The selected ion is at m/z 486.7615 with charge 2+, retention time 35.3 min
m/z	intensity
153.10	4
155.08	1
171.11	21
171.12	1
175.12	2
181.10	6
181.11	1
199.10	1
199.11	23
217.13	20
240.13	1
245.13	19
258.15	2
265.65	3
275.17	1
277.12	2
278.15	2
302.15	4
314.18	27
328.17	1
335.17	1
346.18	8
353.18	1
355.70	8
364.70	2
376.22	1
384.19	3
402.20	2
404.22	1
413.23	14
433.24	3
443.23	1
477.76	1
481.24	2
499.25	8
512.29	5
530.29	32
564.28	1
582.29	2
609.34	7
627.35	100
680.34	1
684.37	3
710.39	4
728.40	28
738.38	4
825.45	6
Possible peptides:
- FPTPPGTQK - 0.99
Theoretical neutral mass: 971.5076 Da
Precursor error: +0.8 ppm
Intensity explained: 90%
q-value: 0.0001
Source protein: Chlorophyll a-b binding protein CP29 (Lhcb4, Q93WD2)
Location: 5-13
Organism: Chlamydomonas reinhardtii
Precursor neutral mass: 971.508 Da
Identified fragments:
* 627.35 = y6
* 530.29 = y5
* 728.40 = y7
* 314.18 = y6++
* 199.11 = internal PT
* 171.11 = internal PT-CO
* 217.13 = a2
* 245.13 = b2
* 413.23 = y8++
* 346.18 = b3
* 355.70 = y7-H2O++
* 609.34 = y6-H2O
* 181.10 = internal PT-H2O
* 825.45 = y8
* 512.29 = y5-H2O
* 710.39 = y7-H2O
* 384.19 = internal PGTQ
* 265.65 = y5++
* 433.24 = y4
* 481.24 = internal PPGTQ
* 364.70 = y7++
* 258.15 = y2-NH3
* 328.17 = b3-H2O
* 155.08 = internal PG
* 404.22 = y8-H2O++
* 353.18 = internal TPPG
* 275.17 = y2
* 443.23 = b4
* 680.34 = b7-H2O
* 477.76 = p-H2O++
* 376.22 = y3

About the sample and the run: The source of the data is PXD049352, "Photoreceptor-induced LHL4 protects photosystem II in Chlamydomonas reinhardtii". The sample was taken from Chlamydomonas reinhardtii. Proteins were subjected to digestion with trypsin. Source instrument: Orbitrap Exploris 480.